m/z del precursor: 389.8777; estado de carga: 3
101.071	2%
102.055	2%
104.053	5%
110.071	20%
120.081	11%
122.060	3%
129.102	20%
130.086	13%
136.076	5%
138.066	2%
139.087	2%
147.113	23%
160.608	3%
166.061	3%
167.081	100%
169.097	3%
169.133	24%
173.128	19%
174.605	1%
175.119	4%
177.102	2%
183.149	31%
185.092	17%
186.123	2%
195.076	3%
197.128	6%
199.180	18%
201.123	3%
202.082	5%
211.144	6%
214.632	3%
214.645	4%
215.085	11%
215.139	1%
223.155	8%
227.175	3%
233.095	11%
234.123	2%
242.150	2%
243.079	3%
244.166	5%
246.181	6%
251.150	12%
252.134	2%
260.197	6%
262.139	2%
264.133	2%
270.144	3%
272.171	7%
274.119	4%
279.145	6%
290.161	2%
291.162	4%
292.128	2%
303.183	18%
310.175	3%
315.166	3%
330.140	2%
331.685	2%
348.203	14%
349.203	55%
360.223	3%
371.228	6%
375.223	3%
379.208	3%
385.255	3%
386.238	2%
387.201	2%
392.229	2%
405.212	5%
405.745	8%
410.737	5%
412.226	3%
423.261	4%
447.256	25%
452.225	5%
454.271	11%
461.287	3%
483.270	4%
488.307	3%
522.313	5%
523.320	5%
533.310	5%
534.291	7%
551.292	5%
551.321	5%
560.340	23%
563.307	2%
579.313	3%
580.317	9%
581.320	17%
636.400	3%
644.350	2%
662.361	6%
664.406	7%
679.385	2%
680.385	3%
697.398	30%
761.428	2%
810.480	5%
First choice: EMPIHISNVK [very strong, 99%]
Monoisotopic mass: 1166.6118 Da
Error: -0.4 ppm
Cleavages seen: 8 of 9
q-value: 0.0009
Precursor neutral mass: 1166.611 Da
Matched peaks: 102.055 -> a1+, 104.053 -> immonium M, 110.071 -> immonium H, 129.102 -> y1-H2O+, 130.086 -> y1-NH3+, 147.113 -> y1+, 233.095 -> a2+, 243.079 -> b2-H2O+, 246.181 -> y2+, 303.183 -> y8+++, 315.166 -> internal ISN, 348.203 -> internal PIH, 349.203 -> y6++, 360.223 -> y3+, 405.745 -> y7++, 447.256 -> y4+, 452.225 -> internal HISN, 454.271 -> y8++, 461.287 -> internal PIHI, 560.340 -> y5+, 662.361 -> internal PIHISN, 679.385 -> y6-H2O+, 697.398 -> y6+, 810.480 -> y7+

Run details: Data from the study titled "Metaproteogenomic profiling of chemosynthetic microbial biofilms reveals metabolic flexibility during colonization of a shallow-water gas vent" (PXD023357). The sample: organism: microbial mat metagenome (Epsilon- and Gammaproteobacteria); material: filamentous microbial biofilm; setting: shallow-water marine gas vent, about 3 m depth; extract: total protein, Laemmli buffer and urea, in-gel trypsin digest; method: label-free nanoLC-MS/MS, C18, Q Exactive HF, data-dependent acquisition. For digestion, trypsin was used.